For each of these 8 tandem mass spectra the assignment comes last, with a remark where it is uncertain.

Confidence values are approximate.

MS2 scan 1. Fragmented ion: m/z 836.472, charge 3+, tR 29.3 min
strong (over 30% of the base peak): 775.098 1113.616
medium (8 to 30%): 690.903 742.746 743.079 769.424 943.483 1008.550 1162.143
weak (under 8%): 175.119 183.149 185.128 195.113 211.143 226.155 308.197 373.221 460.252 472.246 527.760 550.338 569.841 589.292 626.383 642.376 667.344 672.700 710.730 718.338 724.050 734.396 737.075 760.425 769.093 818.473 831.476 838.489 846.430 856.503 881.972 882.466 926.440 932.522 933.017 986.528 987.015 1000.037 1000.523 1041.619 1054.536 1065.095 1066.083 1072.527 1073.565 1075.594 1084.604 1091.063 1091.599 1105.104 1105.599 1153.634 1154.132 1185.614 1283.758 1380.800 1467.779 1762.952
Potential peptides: {"ALPPLPRPPTPK(+57.02)LEPKEESPTR": "moderate, 75%"}
Ions assigned: 175.12 (y1) | 373.22 (y3) | 460.25 (y4) | 589.29 (y5) | 718.34 (y6) | 846.43 (y7) | 943.48 (y8) | 472.25 (y8++) | 1072.53 (y9) | 1185.61 (y10) | 1467.78 (y12) | 734.40 (y12++) | 1762.95 (y15) | 881.97 (y15++) | 1008.55 (y17++) | 1065.10 (y18++) | 1113.62 (y19++) | 742.75 (y19+++) | 1162.14 (y20++) | 775.10 (y20+++) | 185.13 (b2) | 527.76 (y9-H2O++) | 1000.04 (y17-NH3++) | 1105.10 (y19-NH3++) | 1153.63 (y20-NH3++) | 183.15 (internal LP-CO) | 195.11 (internal PP) | 211.14 (internal LP) | 226.16 (internal PK) | 308.20 (internal LPP) | 743.08 (y19+++ iso1) | 882.47 (y15++ iso1) | 1105.60 (y19-NH3++ iso1) | 1154.13 (y20-NH3++ iso1)

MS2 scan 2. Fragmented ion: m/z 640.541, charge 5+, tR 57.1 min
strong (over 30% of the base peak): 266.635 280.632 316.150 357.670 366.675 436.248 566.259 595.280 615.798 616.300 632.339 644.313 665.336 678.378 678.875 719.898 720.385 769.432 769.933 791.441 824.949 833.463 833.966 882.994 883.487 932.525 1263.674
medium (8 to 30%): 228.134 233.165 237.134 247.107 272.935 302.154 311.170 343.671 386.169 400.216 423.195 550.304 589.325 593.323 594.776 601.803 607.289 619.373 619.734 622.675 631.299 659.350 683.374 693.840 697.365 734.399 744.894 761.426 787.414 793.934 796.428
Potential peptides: {"HVDAHATLND(+57.02)GVVVQVMGLLSNNNQALRR": "very low, 30%", "HVDAHATLNDGVVVQVM(+57.02)GLLSNNNQALRR": "very low, 5%"}
Ions assigned, assuming the first: 436.25 (y7++) | 593.32 (y10++) | 678.38 (y12++) | 237.13 (b2) | 423.20 (b4) | 280.63 (b5++) | 631.30 (b6) | 316.15 (b6++) | 366.68 (b7++) | 566.26 (b10++) | 594.78 (b11++) | 644.31 (b12++) | 693.84 (b13++) | 357.67 (b7-H2O++) | 302.15 (internal MGL) | 400.22 (internal ATLN) | 678.88 (y12++ iso1)

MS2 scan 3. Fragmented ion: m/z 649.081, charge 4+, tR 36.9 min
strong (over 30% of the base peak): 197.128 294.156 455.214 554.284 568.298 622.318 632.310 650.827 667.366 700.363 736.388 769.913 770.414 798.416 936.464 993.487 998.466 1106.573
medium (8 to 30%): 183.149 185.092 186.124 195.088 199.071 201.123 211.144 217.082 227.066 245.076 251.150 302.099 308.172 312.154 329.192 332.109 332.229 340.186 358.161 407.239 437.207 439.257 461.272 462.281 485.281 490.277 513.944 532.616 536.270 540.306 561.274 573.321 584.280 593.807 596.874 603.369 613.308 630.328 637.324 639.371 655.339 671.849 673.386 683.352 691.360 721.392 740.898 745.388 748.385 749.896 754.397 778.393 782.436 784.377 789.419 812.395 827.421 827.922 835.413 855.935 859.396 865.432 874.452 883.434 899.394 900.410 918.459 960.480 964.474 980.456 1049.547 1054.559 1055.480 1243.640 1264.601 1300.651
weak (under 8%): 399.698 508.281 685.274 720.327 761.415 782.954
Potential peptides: {"VPLEDLSEDPVVGHLGTSTE(+57.02)EGKK": "very low, 35%", "VPLEDLSEDPVVGH(+57.02)LGTSTEEGKK": "very low, 30%"}
Ions assigned, assuming the first: 332.23 (y3) | 461.27 (y4) | 748.39 (y6) | 835.41 (y7) | 936.46 (y8) | 993.49 (y9) | 1106.57 (y10) | 1243.64 (y11) | 622.32 (y11++) | 1300.65 (y12) | 650.83 (y12++) | 700.36 (y13++) | 749.90 (y14++) | 798.42 (y15++) | 532.62 (y15+++) | 855.94 (y16++) | 197.13 (b2) | 439.26 (b4) | 554.28 (b5) | 667.37 (b6) | 754.40 (b7) | 883.43 (b8) | 998.47 (b9) | 918.46 (y8-H2O) | 613.31 (y11-H2O++) | 691.36 (y13-H2O++) | 740.90 (y14-H2O++) | 789.42 (y15-H2O++) | 536.27 (b5-H2O) | 736.39 (b7-H2O) | 865.43 (b8-H2O) | 980.46 (b9-H2O) | 639.37 (a6) | 183.15 (internal PL-CO) | 186.12 (internal GK) | 195.09 (internal GH) | 199.07 (internal SE-H2O) | 201.12 (internal LS) | 211.14 (internal PL) | 217.08 (internal SE) | 227.07 (internal ED-H2O) | 245.08 (internal ED) | 251.15 (internal HL) | 294.16 (internal VGH) | 308.17 (internal GHL) | 312.15 (internal DPV) | 332.11 (internal SED) | 340.19 (internal PLE) | 358.16 (internal LED) | 407.24 (internal VGHL) | 455.21 (internal PLED) | 490.28 (internal PVVGH) | 568.30 (internal PLEDL)

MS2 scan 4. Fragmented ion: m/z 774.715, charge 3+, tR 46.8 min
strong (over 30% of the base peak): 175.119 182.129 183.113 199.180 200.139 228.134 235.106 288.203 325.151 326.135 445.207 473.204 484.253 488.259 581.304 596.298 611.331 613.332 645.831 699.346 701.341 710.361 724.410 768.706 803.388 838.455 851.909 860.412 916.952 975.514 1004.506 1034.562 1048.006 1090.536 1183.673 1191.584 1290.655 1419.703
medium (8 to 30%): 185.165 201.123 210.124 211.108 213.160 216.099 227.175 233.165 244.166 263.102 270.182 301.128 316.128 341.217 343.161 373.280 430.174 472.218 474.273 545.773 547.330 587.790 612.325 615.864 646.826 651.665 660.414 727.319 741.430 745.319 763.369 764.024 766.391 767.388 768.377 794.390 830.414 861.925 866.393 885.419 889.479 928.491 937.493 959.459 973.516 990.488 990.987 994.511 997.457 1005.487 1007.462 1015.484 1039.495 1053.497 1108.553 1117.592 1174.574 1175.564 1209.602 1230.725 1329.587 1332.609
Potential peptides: {"QVDFLNWEVTDHNLHE(+57.02)LR": "low, 50%", "QVDFLNWEVTDHNLH(+57.02)ELR": "very low, 20%"}
Ions assigned, assuming the first: 175.12 (y1) | 288.20 (y2) | 474.27 (y3) | 611.33 (y4) | 724.41 (y5) | 838.46 (y6) | 975.51 (y7) | 488.26 (y7++) | 1090.54 (y8) | 545.77 (y8++) | 1191.58 (y9) | 596.30 (y9++) | 1290.66 (y10) | 645.83 (y10++) | 1419.70 (y11) | 710.36 (y11++) | 803.39 (y12++) | 860.41 (y13++) | 916.95 (y14++) | 990.49 (y15++) | 1048.01 (y16++) | 228.13 (b2) | 343.16 (b3) | 1174.57 (y9-NH3) | 587.79 (y9-NH3++) | 701.34 (y11-H2O++) | 794.39 (y12-H2O++) | 851.91 (y13-NH3++) | 1039.50 (y16-NH3++) | 210.12 (b2-H2O) | 211.11 (b2-NH3) | 325.15 (b3-H2O) | 326.14 (b3-NH3) | 472.22 (b4-H2O) | 473.20 (b4-NH3) | 699.35 (b6-H2O) | 885.42 (b7-H2O) | 200.14 (a2) | 768.71 (p-H2O+++) | 183.11 (internal VT-H2O) | 201.12 (internal VT) | 235.11 (internal DF-CO) | 263.10 (internal DF) | 301.13 (internal NW) | 316.13 (internal WE) | 430.17 (internal NWE)

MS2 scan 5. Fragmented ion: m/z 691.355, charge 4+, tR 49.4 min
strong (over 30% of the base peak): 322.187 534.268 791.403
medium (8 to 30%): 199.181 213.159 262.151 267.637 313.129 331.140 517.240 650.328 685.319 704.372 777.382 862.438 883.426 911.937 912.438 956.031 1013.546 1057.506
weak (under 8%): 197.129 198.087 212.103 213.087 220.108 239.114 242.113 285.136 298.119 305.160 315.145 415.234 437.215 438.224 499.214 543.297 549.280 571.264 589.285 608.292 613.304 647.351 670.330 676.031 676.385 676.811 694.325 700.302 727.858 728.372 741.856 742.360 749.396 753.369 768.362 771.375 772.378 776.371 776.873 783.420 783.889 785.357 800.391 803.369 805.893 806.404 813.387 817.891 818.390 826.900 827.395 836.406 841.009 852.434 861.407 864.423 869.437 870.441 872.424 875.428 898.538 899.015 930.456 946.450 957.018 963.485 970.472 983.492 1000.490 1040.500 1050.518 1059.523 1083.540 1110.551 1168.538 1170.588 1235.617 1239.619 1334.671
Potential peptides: {"(+43.01)-LVWQSSSVVFHTGAGISTASGIPDFR": "low, 55%"}
Ions assigned: 322.19 (y2) | 437.22 (y3) | 534.27 (y4) | 267.64 (y4++) | 647.35 (y5) | 704.37 (y6) | 791.40 (y7) | 862.44 (y8) | 963.49 (y9) | 1050.52 (y10) | 836.41 (y24+++) | 869.44 (y25+++) | 930.46 (b8) | 800.39 (b15++) | 305.16 (y2-NH3) | 517.24 (y4-NH3) | 946.45 (y9-NH3) | 813.39 (b7-H2O) | 727.86 (b13-NH3++) | 213.09 (internal PD) | 239.11 (internal HT) | 285.14 (internal FH) | 315.15 (internal WQ)

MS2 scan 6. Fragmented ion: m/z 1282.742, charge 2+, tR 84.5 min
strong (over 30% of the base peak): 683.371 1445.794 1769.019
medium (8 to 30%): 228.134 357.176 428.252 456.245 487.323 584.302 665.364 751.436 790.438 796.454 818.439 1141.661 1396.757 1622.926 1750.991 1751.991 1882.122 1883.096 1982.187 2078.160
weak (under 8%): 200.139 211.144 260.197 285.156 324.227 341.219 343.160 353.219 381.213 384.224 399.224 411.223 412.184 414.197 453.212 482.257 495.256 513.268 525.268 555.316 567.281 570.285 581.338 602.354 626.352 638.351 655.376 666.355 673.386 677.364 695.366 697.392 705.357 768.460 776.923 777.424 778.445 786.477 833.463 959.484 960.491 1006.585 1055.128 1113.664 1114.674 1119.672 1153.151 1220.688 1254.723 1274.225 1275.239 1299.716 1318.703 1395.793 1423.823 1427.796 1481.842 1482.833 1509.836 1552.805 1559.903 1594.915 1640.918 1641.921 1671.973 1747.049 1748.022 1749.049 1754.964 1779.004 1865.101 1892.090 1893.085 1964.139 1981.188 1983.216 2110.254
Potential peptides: {"GIEGVQVIPLIPGAGEIIIADNIIK, carrying a sodium ion in place of a proton (+21.982 Da) at an undetermined site": "high, 90%"}
Protein's organism: Homo sapiens
Ions assigned: 260.20 (y2) | 487.32 (y4) | 602.35 (y5) | 673.39 (y6) | 786.48 (y7) | 1220.69 (y11) | 1445.79 (y14) | 1671.97 (y16) | 1769.02 (y17) | 1882.12 (y18) | 1981.19 (y19) | 1055.13 (y20++) | 357.18 (b4) | 456.25 (b5) | 584.30 (b6) | 683.37 (b7) | 796.45 (b8) | 1006.59 (b10) | 1119.67 (b11) | 1779.00 (b18) | 1892.09 (b19) | 2078.16 (b21) | 655.38 (y6-H2O) | 768.46 (y7-H2O) | 1427.80 (y14-H2O) | 1750.99 (y17-H2O) | 1751.99 (y17-NH3) | 1865.10 (y18-NH3) | 1964.14 (y19-NH3) | 567.28 (b6-NH3) | 665.36 (b7-H2O) | 666.36 (b7-NH3) | 778.45 (b8-H2O) | 428.25 (a5) | 1274.23 (p-NH3++) | 200.14 (internal VQ-CO) | 211.14 (internal IP) | 228.13 (internal VQ) | 285.16 (internal GVQ) | 324.23 (internal IPL) | 341.22 (internal QVI) | 343.16 (internal DNI) | 384.22 (internal GVQV) | 399.22 (internal IEGV) | 414.20 (internal EGVQ) | 1893.09 (b19 iso1)

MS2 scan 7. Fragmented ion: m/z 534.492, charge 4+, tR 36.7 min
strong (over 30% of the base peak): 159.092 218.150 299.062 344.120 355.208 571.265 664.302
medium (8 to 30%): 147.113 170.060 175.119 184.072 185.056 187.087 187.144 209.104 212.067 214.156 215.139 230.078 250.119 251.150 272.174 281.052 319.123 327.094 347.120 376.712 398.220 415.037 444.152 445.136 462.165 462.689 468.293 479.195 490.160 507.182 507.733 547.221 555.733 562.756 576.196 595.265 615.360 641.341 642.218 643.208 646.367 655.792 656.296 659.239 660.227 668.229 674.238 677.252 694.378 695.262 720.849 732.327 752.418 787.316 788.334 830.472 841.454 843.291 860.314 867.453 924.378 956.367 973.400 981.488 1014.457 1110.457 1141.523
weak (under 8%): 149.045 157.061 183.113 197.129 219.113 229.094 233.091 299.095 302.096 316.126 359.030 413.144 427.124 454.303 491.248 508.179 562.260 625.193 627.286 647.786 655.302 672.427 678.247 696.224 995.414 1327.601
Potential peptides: {"NNN(+0.98)YSTIWC(+57.02)NDHFIHAK": "very low, 35%", "N(+0.98)NNYSTIWC(+57.02)NDHFIHAK": "very low, 30%", "NN(+0.98)NYSTIWC(+57.02)NDHFIHAK": "very low, 30%"}
Protein's organism: Homo sapiens
Ions assigned, assuming the first: 147.11 (y1) | 218.15 (y2) | 355.21 (y3) | 468.29 (y4) | 615.36 (y5) | 752.42 (y6) | 376.71 (y6++) | 867.45 (y7) | 981.49 (y8) | 491.25 (y8++) | 1141.52 (y9) | 571.27 (y9++) | 1327.60 (y10) | 664.30 (y10++) | 720.85 (y11++) | 229.09 (b2) | 344.12 (b3) | 507.18 (b4) | 695.26 (b6) | 562.26 (y9-H2O++) | 562.76 (y9-NH3++) | 655.30 (y10-H2O++) | 655.79 (y10-NH3++) | 212.07 (b2-NH3) | 327.09 (b3-NH3) | 490.16 (b4-NH3) | 677.25 (b6-H2O) | 316.13 (a3) | 187.14 (internal TI-CO) | 197.13 (internal TI-H2O) | 209.10 (internal HA) | 215.14 (internal TI) | 230.08 (internal NN(+0.98)) | 251.15 (internal IH) | 319.12 (internal WC(+57.02)-CO) | 347.12 (internal WC(+57.02)) | 398.22 (internal HFI) | 159.09 (Imm-W) | 656.30 (y10-NH3++ iso1)

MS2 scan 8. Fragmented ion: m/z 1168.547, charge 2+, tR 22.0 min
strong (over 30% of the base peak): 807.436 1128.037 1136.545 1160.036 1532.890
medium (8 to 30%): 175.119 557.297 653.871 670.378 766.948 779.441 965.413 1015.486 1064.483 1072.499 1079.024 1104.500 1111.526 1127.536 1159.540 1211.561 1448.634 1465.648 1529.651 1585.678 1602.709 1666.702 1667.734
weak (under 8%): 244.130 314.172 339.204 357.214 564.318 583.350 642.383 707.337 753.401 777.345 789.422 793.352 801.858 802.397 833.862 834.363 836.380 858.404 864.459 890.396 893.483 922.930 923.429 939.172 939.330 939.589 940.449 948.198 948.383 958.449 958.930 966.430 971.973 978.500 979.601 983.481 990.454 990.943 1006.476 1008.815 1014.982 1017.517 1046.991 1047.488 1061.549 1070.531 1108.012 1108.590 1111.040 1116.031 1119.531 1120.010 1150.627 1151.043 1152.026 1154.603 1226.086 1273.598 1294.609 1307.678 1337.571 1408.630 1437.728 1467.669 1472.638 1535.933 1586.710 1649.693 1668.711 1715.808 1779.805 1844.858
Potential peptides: {"DKLAELHGNMFVEEC(+57.02)AK(+57.02)C(+57.02)K": "low, 50%", "DKLAELHGNM(+57.02)FVEEC(+57.02)AKC(+57.02)K": "very low, 15%", "DKLAELHGNMFVEE(+57.02)C(+57.02)AKC(+57.02)K": "very low, 5%"}
Ions assigned, assuming the first: 1472.64 (y11) | 1529.65 (y12) | 1666.70 (y13) | 833.86 (y13++) | 1779.81 (y14) | 890.40 (y14++) | 990.45 (y16++) | 1046.99 (y17++) | 1111.04 (y18++) | 244.13 (b2) | 357.21 (b3) | 557.30 (b5) | 670.38 (b6) | 807.44 (b7) | 864.46 (b8) | 978.50 (b9) | 1844.86 (b16) | 922.93 (b16++) | 1015.49 (b17++) | 834.36 (y6-H2O) | 1649.69 (y13-NH3) | 339.20 (b3-H2O) | 789.42 (b7-H2O) | 1467.67 (b13-NH3) | 1006.48 (b17-H2O++) | 642.38 (a6) | 779.44 (a7) | 1159.54 (p-H2O++) | 1160.04 (p-NH3++) | 314.17 (internal LAE)

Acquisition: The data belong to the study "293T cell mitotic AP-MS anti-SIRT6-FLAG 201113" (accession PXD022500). Sampled organism(s): Homo sapiens. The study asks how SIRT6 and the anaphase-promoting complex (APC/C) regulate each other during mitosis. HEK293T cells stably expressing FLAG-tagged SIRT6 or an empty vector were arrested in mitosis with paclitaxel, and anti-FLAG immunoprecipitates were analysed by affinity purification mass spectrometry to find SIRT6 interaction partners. Recorded for this sample: strain: HEK293T; material: cells; treatment: paclitaxel (mitotic arrest); time: mitosis; medium: DMEM with 10% fetal bovine serum; extract: anti-FLAG immunoprecipitation, in-gel digest. The proteins underwent trypsin digestion. Note that the data were acquired on Q Exactive HF with HCD fragmentation.